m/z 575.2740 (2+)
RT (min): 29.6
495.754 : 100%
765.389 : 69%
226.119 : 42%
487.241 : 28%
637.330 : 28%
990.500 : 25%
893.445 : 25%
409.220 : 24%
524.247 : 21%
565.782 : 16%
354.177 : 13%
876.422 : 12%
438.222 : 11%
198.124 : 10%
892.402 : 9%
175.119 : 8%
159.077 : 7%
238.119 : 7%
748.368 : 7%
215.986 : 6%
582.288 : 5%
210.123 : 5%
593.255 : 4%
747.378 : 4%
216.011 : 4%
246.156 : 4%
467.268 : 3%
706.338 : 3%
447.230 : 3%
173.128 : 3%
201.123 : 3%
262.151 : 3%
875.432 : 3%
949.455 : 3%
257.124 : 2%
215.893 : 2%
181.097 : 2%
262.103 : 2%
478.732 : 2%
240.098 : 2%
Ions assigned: 175.12 [y1 +R] | 262.15 [y2 +S] | 593.26 [y5 +SED] | 706.34 [y6 +L] | 892.40 [y8 +GE] | 159.08 [b2 +SA]
Plausible peptides: {"SAVGELSEDSR": "90%"}
Mods: none
Molecular formula: C45H76N14O21
Matched intensity: 6%
Bonds covered: 6 of 10
Source protein: Integrin beta-2 (ITGB2, P32592)
Protein positions: 340-350
Organism: Bos taurus
Residues the ladder does not order: S1-A2, G4-E5, S7-D9
Probable co-eluting peptide: GTPQQIDYAR (2+, m/z 574.79): 246.16 [y2] | 409.22 [y3] | 524.25 [y4] | 637.33 [y5] | 765.39 [y6] | 893.45 [y7] | 990.50 [y8]

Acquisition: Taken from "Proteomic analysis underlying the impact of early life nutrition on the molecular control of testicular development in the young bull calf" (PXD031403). Sample origin: Bos taurus. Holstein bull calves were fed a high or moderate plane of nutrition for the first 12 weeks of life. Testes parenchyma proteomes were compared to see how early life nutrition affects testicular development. Recorded for this sample: material: testes parenchyma. Proteolysis: trypsin. Spectra were acquired by HCD fragmentation; the instrument was Q Exactive.